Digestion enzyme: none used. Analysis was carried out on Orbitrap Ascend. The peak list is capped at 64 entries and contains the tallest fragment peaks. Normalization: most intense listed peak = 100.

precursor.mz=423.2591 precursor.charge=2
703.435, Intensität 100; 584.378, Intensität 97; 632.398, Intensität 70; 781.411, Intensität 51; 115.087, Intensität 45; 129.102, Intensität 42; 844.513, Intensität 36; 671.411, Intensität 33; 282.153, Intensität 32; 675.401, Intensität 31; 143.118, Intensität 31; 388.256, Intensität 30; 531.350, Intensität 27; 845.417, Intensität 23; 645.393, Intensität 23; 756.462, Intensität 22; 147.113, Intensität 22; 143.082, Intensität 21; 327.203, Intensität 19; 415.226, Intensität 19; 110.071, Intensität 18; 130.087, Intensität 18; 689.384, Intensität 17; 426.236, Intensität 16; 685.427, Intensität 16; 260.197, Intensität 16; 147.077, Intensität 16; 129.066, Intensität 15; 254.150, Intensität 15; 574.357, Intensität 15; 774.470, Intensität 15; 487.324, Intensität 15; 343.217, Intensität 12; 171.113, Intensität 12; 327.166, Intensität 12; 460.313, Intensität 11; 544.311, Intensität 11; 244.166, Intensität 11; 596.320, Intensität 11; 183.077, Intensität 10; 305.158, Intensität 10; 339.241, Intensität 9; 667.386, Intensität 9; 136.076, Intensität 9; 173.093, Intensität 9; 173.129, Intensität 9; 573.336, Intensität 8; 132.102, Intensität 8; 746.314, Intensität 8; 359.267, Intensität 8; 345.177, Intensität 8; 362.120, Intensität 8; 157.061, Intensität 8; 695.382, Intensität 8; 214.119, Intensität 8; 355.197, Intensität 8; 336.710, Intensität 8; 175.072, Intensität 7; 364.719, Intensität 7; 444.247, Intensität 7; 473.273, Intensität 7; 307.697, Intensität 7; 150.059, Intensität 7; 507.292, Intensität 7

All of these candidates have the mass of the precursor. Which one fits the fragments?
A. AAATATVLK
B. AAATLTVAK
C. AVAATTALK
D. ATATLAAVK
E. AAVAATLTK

Candidate A, AAATATVLK. b and y ions with a match: 10 for A, 7 for B, 5 for C, 5 for D and 4 for E.

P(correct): 0.99
Marked peaks: 147.113 = y1 | 260.197 = y2 | 359.267 = y3 | 460.313 = y4 | 531.350 = y5 | 632.398 = y6 | 703.435 = y7 | 774.470 = y8 | 143.082 = b2 | 214.119 = b3 | 129.102 = y1-18 | 130.087 = y1-17 | 307.697 = y6-18^2 | 685.427 = y7-18 | 343.217 = y7-18^2 | 756.462 = y8-18 | 115.087 = a2 | 345.177 = int(ATAT)